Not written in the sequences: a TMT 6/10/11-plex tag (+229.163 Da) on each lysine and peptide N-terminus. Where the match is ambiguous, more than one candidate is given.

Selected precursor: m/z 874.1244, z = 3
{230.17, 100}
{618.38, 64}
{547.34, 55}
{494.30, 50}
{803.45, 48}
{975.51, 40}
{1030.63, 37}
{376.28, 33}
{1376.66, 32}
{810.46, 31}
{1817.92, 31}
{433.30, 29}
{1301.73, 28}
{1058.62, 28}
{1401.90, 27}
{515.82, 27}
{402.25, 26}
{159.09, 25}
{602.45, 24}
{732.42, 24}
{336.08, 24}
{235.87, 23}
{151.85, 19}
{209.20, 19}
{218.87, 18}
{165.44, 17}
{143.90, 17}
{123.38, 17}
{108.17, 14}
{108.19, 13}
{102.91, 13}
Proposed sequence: KSEPSAWGQDTGDANANGK
Posterior probability: 99%
Other contenders: none close
Modified residues: only the fixed ones
Precursor error: +0.6 ppm
Share of listed intensity explained: 68%
Cleavages seen: 12 of 18
Neutral mass: 2619.351 Da
Order taken from the database: K1-E3, P4-S5, Q9-T11, G12-D13
What each peak is:
m/z 230.17: cleaved tag
m/z 618.38: y(4)
m/z 547.34: y(3)
m/z 494.30: b(5)²⁺
m/z 803.45: y(6)
m/z 975.51: y(8)
m/z 1030.63: a(6)
m/z 376.28: y(1)
m/z 1376.66: y(12)
m/z 1817.92: b(13)
m/z 433.30: y(2)
m/z 1301.73: b(8)
m/z 1058.62: b(6)
m/z 402.25: b(3)²⁺
m/z 159.09: imm. W
m/z 732.42: y(5)

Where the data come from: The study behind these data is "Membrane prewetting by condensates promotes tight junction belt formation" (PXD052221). Sample source (organism): Canis lupus familiaris. Conditions of this sample: strain: MDCK-II. The digesting enzyme was trypsin. The experiment used Orbitrap Fusion Lumos as its mass spectrometer.